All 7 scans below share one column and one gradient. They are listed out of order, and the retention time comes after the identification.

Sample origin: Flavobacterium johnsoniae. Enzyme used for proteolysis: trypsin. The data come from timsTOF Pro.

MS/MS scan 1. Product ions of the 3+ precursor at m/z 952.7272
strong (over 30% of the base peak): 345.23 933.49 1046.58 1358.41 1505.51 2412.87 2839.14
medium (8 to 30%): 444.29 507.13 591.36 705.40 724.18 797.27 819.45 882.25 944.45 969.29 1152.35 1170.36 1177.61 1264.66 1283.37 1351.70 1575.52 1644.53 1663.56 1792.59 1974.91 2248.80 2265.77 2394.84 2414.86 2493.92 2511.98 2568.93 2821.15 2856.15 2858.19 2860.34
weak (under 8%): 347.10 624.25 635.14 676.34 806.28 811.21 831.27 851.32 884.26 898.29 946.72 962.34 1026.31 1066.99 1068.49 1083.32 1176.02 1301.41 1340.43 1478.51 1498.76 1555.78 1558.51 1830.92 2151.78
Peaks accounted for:
- y3, 345.23
- y4, 444.29
- y5, 591.36
- y6, 705.40
- y7, 819.45
- y8, 933.49
- y9, 1046.58
- y10, 1177.61
- y11, 1264.66
- y12, 1351.70
- y12(2+), 676.34
- y13, 1498.76
- y14, 1555.78
- y18(2+), 944.45
- y19, 1974.91
- y21(2+), 1066.99
- b3, 347.10
- b4, 507.13
- b6, 724.18
- b7, 811.21
- b8, 882.25
- b9, 969.29
- b10, 1026.31
- b11, 1083.32
- b12, 1170.36
- b13, 1301.41
- b14, 1358.41
- b15, 1505.51
- b21, 2151.78
- b22, 2265.77
- b23, 2412.87
- b24, 2511.98
- b25, 2568.93
- b12-18, 1152.35
- b13-18, 1283.37
- b14-18, 1340.43
- b18-18, 1792.59
- b22-17, 2248.80
- b23-18, 2394.84
- b24-18, 2493.92
- prec-18(3+), 946.72
- prec, 2856.15
Sequences that fit:
1. C(cam)DAC(cam)GC(cam)SASGGSMGFSSMLNNNFVGLR: 0.99
tR = 49.7 min

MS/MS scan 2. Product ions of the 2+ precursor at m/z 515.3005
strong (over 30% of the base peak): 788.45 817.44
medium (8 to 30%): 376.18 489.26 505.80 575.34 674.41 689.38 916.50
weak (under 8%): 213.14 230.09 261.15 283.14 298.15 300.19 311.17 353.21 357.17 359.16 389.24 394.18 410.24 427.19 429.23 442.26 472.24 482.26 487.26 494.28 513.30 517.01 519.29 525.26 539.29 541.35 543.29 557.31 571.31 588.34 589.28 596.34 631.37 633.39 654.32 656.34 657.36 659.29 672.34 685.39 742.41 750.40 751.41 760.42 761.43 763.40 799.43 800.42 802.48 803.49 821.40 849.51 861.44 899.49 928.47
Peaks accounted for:
- y2, 261.15
- y3, 376.18
- y4, 489.26
- y5, 588.34
- y6, 689.38
- y7, 760.42
- y8, 817.44
- y9, 916.50
- b5, 442.26
- y4-17, 472.24
- y5-17, 571.31
- y7-18, 742.41
- y8-18, 799.43
- y8-17, 800.42
- y9-17, 899.49
- int. TVLD, 429.23
Sequences that fit:
1. IVGATVLDNK: 0.99
tR = 26.1 min

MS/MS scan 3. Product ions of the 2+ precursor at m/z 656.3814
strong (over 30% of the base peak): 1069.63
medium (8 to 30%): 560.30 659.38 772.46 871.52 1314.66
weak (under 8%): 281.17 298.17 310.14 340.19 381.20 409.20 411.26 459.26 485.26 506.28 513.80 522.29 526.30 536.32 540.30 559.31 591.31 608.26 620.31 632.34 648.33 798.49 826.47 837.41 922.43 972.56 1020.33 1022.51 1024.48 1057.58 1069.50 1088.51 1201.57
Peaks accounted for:
- y4, 459.26
- y5, 560.30
- y6, 659.38
- y7, 772.46
- y8, 871.52
- y9, 972.56
- y10, 1069.63
- b3, 340.19
- b5, 540.30
- y11-17(2+), 591.31
- b5-18, 522.29
- int. PTVI, 411.26
Sequences that fit:
1. IEPTVIVTTNPK: 0.99
tR = 30.7 min

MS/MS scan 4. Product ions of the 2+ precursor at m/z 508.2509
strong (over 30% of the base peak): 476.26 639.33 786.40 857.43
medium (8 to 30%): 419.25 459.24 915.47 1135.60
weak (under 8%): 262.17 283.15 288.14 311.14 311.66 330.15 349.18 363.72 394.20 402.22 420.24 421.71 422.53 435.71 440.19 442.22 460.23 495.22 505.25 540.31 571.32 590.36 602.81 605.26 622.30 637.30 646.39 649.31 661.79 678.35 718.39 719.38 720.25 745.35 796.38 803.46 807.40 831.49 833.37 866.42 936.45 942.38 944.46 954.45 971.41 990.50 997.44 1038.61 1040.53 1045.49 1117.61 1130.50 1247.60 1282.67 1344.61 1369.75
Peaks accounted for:
- y4, 476.26
- y5, 639.33
- y6, 786.40
- y7, 857.43
- y8, 944.46
- y3-17, 402.22
- y4-17, 459.24
- y5-17, 622.30
- int. FY-28, 283.15
- int. FY, 311.14
Sequences that fit:
1. ASAFYGPFR: 0.99
tR = 33.7 min

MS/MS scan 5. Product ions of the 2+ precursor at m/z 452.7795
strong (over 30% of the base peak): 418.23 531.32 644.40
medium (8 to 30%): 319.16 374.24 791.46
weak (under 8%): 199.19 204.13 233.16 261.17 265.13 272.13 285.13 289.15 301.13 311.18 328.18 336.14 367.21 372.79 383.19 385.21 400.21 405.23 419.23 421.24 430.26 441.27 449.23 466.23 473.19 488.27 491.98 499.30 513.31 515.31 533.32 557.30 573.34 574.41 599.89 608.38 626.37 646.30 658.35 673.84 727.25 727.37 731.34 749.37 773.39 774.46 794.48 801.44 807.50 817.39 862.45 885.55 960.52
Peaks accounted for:
- y2, 204.13
- y3, 319.16
- y4, 418.23
- y5, 531.32
- y6, 644.40
- y7, 791.46
- b3, 374.24
- a2, 233.16
- int. IVN(deam)G, 385.21
Sequences that fit:
1. LFLIVN(deam)GK: 0.99
tR = 41.1 min

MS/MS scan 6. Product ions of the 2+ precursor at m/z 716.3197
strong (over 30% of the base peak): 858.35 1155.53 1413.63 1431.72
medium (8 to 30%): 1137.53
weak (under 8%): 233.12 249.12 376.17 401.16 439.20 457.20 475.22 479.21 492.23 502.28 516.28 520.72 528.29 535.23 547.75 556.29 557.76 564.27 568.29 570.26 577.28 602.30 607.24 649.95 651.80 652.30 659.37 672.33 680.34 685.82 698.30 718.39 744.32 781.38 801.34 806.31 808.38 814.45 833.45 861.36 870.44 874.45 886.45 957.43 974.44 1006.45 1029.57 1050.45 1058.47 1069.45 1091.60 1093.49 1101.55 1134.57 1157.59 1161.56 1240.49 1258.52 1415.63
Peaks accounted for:
- y4, 492.23
- y6, 744.32
- y7, 801.34
- y7(2+), 401.16
- y8, 858.35
- y9, 957.43
- y9(2+), 479.21
- y10, 1058.47
- y11, 1155.53
- y12(2+), 651.80
- b4, 475.22
- y11-18, 1137.53
- b4-18, 457.20
- b5-18, 556.29
- a2, 249.12
Sequences that fit:
1. EFPTVGGHDAMDR: 0.99
tR = 37.5 min

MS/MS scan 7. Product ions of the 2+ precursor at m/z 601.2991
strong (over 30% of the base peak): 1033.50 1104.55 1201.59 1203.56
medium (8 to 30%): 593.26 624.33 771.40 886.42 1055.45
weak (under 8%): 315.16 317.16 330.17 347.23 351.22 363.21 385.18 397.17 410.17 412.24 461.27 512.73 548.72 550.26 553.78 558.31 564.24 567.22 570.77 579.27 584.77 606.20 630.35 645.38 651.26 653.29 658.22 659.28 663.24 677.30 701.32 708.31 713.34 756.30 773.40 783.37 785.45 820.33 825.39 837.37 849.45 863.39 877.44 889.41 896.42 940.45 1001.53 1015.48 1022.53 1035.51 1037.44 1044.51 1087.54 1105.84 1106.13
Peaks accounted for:
- y3, 347.23
- y5, 461.27
- y6, 624.33
- y7, 771.40
- y8, 886.42
- y9, 1033.50
- y10, 1104.55
- y9-18, 1015.48
- b8-18, 837.37
- prec, 1201.59
- int. FDF, 410.17
Sequences that fit:
1. PAFDFYGGLSK: 0.99
tR = 40.0 min